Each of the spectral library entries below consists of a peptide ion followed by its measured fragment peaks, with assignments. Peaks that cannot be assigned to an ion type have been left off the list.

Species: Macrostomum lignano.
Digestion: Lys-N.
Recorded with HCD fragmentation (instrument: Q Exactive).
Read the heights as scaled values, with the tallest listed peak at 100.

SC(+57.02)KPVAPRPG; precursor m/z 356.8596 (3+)
426.25(100.0) "y4"
254.16(39.9) "int(PR)"
497.28(27.8) "y5"
693.41(17.0) "y7"
173.09(16.2) "y2"
248.07(16.2) "b2"
213.63(15.8) "y4^2"
169.13(10.7) "int(PV-28)"
329.19(8.9) "y3"
220.08(5.8) "a2"
289.13(5.7) "int(C(+57.02)K)"
596.35(5.3) "y6"
473.22(4.1) "b4"
312.17(3.9) "y3-17"
325.22(3.8) "int(KPV)"
197.13(3.7) "int(PV)"
325.20(3.6) "int(APR)"
409.22(3.4) "y4-17"
268.17(3.2) "int(PVA)"
133.04(3.2) "imm. C(cam)"
376.17(2.7) "b3"
226.16(2.5) "int(KP)"
572.29(2.3) "b5"
112.09(2.2) "imm. R-17"
396.26(2.0) "int(KPVA)"
Reliability: 99%